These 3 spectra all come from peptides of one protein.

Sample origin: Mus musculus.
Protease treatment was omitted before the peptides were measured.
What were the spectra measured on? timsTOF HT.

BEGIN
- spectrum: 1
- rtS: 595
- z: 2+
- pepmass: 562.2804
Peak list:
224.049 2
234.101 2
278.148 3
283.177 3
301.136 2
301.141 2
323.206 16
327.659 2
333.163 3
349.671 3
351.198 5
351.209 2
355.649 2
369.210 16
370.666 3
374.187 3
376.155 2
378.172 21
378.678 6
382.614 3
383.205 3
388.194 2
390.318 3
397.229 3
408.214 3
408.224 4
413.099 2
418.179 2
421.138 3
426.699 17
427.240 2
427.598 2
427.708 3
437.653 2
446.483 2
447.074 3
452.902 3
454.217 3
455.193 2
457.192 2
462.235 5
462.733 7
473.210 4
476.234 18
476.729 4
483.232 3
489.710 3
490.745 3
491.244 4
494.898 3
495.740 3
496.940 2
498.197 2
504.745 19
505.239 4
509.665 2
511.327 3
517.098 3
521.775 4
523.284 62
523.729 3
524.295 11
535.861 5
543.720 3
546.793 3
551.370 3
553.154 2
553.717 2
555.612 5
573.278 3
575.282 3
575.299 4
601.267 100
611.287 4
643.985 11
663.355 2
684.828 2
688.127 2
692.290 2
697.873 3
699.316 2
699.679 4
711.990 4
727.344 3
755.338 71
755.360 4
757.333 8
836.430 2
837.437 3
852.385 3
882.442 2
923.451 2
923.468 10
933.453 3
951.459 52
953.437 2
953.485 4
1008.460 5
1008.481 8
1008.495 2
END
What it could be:
  DGRSGQPGPVGP (prob. 98%)
What each peak is: 369.210 y4 | 523.284 y6 +PG | 473.210 b5 | 601.267 b6 +Q | 301.136 b6^2 | 755.338 b8 +PG | 378.172 b8^2 | 852.385 b9 +P | 426.699 b9^2 | 951.459 b10 +V | 476.234 b10^2 | 1008.481 b11 +G | 504.745 b11^2 | 351.198 y4-18 | 455.193 b5-18 | 418.179 b9-17^2 | 933.453 b10-18 | 495.740 b11-18^2 | 727.344 a8 | 923.468 a10 | 408.224 internal PGPVG

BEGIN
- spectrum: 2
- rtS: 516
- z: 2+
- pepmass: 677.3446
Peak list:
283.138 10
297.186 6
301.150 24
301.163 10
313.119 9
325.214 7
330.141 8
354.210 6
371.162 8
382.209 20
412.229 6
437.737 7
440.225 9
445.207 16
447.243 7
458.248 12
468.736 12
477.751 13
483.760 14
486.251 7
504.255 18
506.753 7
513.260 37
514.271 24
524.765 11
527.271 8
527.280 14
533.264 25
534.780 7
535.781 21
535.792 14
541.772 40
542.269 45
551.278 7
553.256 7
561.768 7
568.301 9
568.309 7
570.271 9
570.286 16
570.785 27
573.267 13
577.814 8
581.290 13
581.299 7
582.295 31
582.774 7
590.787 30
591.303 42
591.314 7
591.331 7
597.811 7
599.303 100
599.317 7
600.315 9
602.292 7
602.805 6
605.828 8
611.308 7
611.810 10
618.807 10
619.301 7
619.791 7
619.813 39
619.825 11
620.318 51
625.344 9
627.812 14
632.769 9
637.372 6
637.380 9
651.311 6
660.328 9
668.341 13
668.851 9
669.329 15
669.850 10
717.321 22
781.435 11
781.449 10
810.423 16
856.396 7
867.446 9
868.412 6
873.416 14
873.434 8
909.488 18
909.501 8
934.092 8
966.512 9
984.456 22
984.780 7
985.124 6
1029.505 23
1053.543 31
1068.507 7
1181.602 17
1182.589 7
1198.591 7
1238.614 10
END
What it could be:
  VGPAGVRGSQGSQGP (prob. 99%)
What each peak is: 301.150 y3 +QGP | 445.207 y5 +GS | 573.267 y6 +Q | 717.321 y8 +GS | 873.416 y9 +R | 1029.505 y11 +GV | 599.303 y13^2 +PA | 627.812 y14^2 +G | 382.209 b5 | 637.380 b7 +VR | 781.435 b9 +GS | 909.488 b10 +Q | 966.512 b11 +G | 483.760 b11^2 | 1053.543 b12 +S | 527.271 b12^2 | 1181.602 b13 +Q | 591.303 b13^2 | 1238.614 b14 +G | 619.813 b14^2 | 283.138 y3-18 | 371.162 y4-17 | 856.396 y9-17 | 506.753 y11-17^2 | 541.772 y12-18^2 | 542.269 y12-17^2 | 590.787 y13-17^2 | 618.807 y14-18^2 | 619.301 y14-17^2 | 582.295 b13-18^2 | 611.308 b14-17^2 | 354.210 a5 | 668.341 p-18^2 | 301.163 internal RGS | 330.141 internal GSQG | 611.810 b14-17^2+i | 620.318 b14^2+i

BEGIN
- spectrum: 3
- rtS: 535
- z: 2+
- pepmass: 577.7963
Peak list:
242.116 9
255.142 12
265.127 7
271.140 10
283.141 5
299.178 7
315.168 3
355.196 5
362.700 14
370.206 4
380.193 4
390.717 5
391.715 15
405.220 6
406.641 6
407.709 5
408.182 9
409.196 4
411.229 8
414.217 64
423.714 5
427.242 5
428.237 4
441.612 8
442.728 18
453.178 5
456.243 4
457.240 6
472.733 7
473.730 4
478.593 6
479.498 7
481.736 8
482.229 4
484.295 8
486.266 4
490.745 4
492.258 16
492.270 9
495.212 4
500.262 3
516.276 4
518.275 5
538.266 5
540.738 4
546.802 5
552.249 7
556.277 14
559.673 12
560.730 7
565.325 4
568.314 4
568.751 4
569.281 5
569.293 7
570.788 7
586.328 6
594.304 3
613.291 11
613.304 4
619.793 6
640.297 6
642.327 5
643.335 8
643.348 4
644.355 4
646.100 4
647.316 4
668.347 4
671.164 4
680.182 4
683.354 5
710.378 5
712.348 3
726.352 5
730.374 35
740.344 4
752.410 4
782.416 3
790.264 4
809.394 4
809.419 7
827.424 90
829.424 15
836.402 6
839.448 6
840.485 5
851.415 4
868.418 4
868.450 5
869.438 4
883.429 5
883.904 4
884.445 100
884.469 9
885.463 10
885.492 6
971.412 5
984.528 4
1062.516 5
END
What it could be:
  GNVGPSGKEGPVG (prob. 99%)
What each peak is: 586.328 y6 | 643.335 y7 +G | 730.374 y8 +S | 827.424 y9 +P | 414.217 y9^2 | 884.445 y10 +G | 442.728 y10^2 | 492.258 y11^2 +V | 271.140 b3 +GNV | 883.429 b10 | 490.745 b11^2 +P | 568.314 y6-18 | 569.293 y6-17 | 809.419 y9-18 | 408.182 b5-17 | 495.212 b6-17 | 552.249 b7-17 | 481.736 b11-18^2 | 482.229 b11-17^2 | 1062.516 b12-17 | 569.281 p-17^2 | 242.116 internal GPS | 315.168 internal GKE | 370.206 internal PSGK | 556.277 internal PSGKEG

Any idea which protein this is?
Collagen alpha-2(I) chain (Col1a2, Q01149).

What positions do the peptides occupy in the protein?
GNVGPSGKEGPVG (463-475), DGRSGQPGPVGP (1071-1082), VGPAGVRGSQGSQGP (1080-1094).

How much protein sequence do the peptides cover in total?
The peptides include 37 of the 1372 residues of the protein (3%).